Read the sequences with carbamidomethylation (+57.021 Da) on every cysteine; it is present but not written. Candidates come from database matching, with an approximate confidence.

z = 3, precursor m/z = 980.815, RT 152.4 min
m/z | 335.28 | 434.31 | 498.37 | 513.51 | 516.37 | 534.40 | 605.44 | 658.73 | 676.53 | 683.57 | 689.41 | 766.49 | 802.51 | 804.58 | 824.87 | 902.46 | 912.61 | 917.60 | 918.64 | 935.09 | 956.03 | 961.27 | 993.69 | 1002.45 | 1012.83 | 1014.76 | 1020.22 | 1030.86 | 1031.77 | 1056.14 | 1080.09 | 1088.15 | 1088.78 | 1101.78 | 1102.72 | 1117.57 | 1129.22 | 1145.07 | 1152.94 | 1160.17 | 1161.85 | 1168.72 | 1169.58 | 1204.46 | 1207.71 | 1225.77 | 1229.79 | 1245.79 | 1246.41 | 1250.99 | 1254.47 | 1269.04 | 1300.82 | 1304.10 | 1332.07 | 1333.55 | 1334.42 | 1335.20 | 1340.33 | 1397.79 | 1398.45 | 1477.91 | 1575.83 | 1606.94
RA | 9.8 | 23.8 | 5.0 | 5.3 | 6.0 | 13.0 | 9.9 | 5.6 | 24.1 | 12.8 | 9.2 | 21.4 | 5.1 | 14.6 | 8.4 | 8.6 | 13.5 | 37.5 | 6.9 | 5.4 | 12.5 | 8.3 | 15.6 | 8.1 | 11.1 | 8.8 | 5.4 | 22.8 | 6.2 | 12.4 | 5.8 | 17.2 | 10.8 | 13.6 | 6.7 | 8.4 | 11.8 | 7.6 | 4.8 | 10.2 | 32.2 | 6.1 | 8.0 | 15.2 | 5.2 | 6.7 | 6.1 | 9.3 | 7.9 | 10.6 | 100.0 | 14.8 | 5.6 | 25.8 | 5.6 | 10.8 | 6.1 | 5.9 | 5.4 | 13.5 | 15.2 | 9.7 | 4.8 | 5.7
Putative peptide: [Carbamyl]-GYAVGQFNLNNLEFTQAILQAAEEEK - 0.80
Measured neutral mass: 2939.423 Da
Assignments:
534.40  y4
605.44  y5
676.53  y6
804.58  y7
917.60  y8
1030.86  y9
1101.78  y10
1229.79  y11
1477.91  y13
1606.94  y14
1088.15  y19++
1161.85  y20++
1225.77  y21++
1254.47  y22++
1304.10  y23++
335.28  b3
434.31  b4
766.49  b7
993.69  b9
956.03  b17++
1012.83  b18++
1168.72  b21++
1204.46  b22++
1269.04  b23++
1333.55  b24++
1397.79  b25++
516.37  y4-H2O
1152.94  y20-H2O++
918.64  y8 iso1
1031.77  y9 iso1
1102.72  y10 iso1

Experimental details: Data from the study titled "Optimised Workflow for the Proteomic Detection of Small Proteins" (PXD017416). Organism of origin: Bacillus subtilis subsp. subtilis str. 168. The enzyme used for digestion was trypsin. Which fragmentation method? CID. MS2 resolution: low (0.5 m/z tolerance).